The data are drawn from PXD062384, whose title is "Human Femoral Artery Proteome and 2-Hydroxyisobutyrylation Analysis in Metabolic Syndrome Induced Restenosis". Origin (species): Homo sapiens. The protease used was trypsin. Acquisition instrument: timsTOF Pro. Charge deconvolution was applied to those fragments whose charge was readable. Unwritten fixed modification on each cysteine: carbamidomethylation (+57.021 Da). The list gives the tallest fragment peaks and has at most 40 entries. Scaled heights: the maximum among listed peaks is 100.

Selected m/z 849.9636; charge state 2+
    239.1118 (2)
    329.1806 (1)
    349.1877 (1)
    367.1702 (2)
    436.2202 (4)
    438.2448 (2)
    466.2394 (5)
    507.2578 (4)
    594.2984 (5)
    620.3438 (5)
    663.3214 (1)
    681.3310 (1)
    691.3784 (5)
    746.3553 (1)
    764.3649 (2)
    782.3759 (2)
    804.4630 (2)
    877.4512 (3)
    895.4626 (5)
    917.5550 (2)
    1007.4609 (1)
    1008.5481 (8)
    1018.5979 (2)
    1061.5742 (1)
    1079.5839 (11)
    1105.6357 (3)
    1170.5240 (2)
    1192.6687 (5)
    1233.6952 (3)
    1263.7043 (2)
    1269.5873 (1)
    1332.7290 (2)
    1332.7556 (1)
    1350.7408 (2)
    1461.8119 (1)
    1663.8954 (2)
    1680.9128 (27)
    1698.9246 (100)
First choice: HTQVQSTLLALASMAK
Probability: 99%
Other contenders: none found
Chemical formula: C73H127N21O23S
Calculated mass: 1697.9134 Da
Precursor mass error: -0.5 ppm
Precursor neutral mass: 1697.913 Da
Termini: one end was not made by the enzyme
Order not fixed by the main ion series: H1-T2, M14-K16
What each peak is: p at 1698.92 | b10 at 1079.58 | b9 at 1008.55 | b11 at 1192.67 | b4 at 466.24 | b5 at 594.30 | y7 at 691.38 | b8 at 895.46 | y6 at 620.34 | y5 at 507.26 | y4 at 436.22 | b8-H2O at 877.45 | y12 at 1233.70 | y11 at 1105.64 | y8 at 804.46 | b3 at 367.17 | b13-H2O at 1332.73 | b12 at 1263.70 | y10 at 1018.60 | y9 at 917.56 | b2 at 239.11 | b7-H2O at 764.36 | b13 at 1350.74 | a4 at 438.24 | b7 at 782.38 | b6 at 681.33 | internal TQV at 329.18 | y13 at 1332.76 | b6-H2O at 663.32 | y3 at 349.19 | b10-H2O at 1061.57